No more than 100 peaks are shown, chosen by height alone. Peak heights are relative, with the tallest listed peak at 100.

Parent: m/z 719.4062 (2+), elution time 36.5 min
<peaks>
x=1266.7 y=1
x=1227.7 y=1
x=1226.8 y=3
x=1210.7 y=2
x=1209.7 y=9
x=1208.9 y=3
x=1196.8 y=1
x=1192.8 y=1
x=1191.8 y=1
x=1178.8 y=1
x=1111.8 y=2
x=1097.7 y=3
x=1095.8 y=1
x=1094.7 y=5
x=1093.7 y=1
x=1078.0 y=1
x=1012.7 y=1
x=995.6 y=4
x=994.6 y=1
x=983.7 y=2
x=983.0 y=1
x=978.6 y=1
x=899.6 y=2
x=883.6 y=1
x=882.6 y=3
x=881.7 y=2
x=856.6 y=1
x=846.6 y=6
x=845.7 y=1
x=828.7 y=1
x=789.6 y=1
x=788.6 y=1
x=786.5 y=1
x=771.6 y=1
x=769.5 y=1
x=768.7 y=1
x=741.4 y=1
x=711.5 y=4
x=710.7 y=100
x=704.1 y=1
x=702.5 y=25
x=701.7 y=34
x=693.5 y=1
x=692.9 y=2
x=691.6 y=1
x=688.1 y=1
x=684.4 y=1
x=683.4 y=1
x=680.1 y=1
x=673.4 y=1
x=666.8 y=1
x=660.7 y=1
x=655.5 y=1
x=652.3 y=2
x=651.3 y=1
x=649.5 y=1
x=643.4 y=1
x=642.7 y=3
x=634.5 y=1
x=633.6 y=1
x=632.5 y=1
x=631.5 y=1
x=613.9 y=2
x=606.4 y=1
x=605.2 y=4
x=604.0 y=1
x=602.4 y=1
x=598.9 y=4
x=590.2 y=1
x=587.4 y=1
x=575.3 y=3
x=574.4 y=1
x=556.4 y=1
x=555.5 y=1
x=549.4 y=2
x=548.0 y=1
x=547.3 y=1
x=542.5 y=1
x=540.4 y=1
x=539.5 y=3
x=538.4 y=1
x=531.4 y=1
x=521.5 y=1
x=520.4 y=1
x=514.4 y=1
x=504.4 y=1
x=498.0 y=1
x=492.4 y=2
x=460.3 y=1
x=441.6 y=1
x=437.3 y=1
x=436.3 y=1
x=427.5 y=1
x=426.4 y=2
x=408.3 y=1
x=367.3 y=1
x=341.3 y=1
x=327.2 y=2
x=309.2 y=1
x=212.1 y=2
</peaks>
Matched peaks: 327.2 y3 | 426.4 y4 | 427.5 y4 13C | 539.5 y5 | 540.4 y5 13C | 549.4 y10²⁺ | 575.3 b5-NH3 | 598.9 y11²⁺ | 642.7 b12²⁺ | 652.3 y6 | 710.7 precursor-H2O²⁺ | 846.6 y8 | 882.6 b8-NH3 | 883.6 b8-NH3 13C | 995.6 b9-NH3 | 1094.7 b10-NH3 | 1095.8 b10-NH3 13C | 1097.7 y10 | 1111.8 b10 | 1208.9 b11-H2O | 1209.7 b11-NH3 | 1210.7 b11-NH3 13C | 1226.8 b11 | 1227.7 b11 13C
Proposed peptide: QLVNHGHILVDGK(+8.01) (99%)
Protein's organism: Staphylococcus aureus | Neutral mass: 1436.798 Da

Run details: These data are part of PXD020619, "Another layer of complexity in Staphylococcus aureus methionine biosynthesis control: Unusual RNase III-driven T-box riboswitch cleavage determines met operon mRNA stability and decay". Sample from Staphylococcus aureus subsp. aureus str. Newman. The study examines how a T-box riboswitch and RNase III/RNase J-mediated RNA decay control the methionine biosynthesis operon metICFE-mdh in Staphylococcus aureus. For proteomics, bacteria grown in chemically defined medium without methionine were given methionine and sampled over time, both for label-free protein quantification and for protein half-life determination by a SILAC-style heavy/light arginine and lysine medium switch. The protease used was trypsin. The fragmentation method was CID. Fragment masses are of low resolution, good to about 0.5 m/z.